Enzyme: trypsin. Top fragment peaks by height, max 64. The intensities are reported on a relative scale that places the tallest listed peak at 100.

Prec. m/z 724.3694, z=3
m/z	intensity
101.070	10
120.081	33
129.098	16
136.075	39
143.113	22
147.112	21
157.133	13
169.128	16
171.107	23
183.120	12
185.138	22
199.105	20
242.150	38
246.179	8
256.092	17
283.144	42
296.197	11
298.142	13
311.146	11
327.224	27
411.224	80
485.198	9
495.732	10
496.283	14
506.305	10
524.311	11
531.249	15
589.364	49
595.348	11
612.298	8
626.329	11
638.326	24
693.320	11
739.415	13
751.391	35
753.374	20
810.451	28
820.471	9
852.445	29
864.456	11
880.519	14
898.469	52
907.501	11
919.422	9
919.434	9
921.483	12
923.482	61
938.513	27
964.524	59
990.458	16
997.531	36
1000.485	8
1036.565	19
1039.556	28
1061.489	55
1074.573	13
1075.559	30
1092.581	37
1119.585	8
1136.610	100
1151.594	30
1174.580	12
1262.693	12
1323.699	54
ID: STNFKDPEAAIVFINDYVK [high, 99%]
Modifications: none; Monoisotopic mass: 2170.0946 Da; Precursor mass error: -3.8 ppm; Intensity explained: 28%; Bonds covered: 10 of 18; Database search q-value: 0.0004
Fragment annotation: 120.081 is immonium F, 136.075 is immonium Y, 147.112 is y1, 246.179 is y2, 298.142 is internal PEA, 311.146 is y5-NH3^2, 495.732 is b9^2, 531.249 is b10^2, 638.326 is y5, 693.320 is b6, 751.391 is y6, 852.445 is y15-H2O^2, 898.469 is y7, 919.422 is b8, 990.458 is b9, 997.531 is y8, 1061.489 is b10, 1174.580 is b11